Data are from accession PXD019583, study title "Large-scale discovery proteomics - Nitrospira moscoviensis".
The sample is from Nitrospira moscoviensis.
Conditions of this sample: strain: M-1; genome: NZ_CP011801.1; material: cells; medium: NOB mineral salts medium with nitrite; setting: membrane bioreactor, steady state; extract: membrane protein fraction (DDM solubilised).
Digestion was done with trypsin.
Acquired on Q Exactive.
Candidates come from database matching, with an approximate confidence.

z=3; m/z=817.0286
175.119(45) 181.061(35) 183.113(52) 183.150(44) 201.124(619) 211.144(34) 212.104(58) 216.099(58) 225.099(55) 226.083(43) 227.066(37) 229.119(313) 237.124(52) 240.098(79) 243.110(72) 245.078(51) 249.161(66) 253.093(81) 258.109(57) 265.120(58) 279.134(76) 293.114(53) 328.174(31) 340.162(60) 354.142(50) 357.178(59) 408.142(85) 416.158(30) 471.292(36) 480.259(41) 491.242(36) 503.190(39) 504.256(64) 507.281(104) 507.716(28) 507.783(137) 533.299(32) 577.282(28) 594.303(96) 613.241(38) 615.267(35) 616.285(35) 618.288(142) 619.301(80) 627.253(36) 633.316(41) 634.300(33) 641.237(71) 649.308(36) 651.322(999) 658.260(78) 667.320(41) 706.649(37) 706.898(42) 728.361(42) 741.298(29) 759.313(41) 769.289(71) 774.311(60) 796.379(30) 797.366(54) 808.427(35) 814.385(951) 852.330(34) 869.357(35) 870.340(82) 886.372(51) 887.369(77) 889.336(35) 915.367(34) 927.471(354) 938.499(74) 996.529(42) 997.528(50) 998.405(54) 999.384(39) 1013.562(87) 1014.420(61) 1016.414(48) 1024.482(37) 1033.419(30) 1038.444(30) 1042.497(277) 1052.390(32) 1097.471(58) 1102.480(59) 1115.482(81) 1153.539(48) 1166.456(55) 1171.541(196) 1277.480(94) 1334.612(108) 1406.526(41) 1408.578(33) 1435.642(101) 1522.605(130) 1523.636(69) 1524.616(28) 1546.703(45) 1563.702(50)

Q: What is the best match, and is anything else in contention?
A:
- VEQNYDHQTYEDLYGNRGTF (99%)

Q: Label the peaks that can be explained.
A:
201.124 a2
225.099 int(DH-CO)
227.066 int(ED-H2O)
229.119 b2
237.124 int(TY-CO)
240.098 int(EQ-H2O)
243.110 int(QN)
245.078 int(ED)
253.093 int(DH)
258.109 int(EQ)
265.120 int(TY)
293.114 int(YE)
328.174 int(GNR)
357.178 b3
408.142 int(YED)
416.158 int(YDH)
480.259 y4
507.716 b8++
577.282 y5-NH3
594.303 y5
633.316 y6-H2O
634.300 y6-NH3
651.322 y6
796.379 y7-H2O
797.366 y7-NH3
814.385 y7
869.357 b7-NH3
886.372 b7
927.471 y8
1014.420 b8
1024.482 y9-H2O
1038.444 y17-NH3++
1042.497 y9
1097.471 b9-H2O
1102.480 y18-NH3++
1115.482 b9
1153.539 y10-H2O
1171.541 y10
1334.612 y11
1435.642 y12
1522.605 b12
1546.703 y13-NH3
1563.702 y13

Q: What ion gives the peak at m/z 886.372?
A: m/z 886.372 corresponds to b7, i.e. the first 7 residues (VEQNYDH), charge 1+.

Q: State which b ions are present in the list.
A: b2, b3, b7, b8, b9 and b12.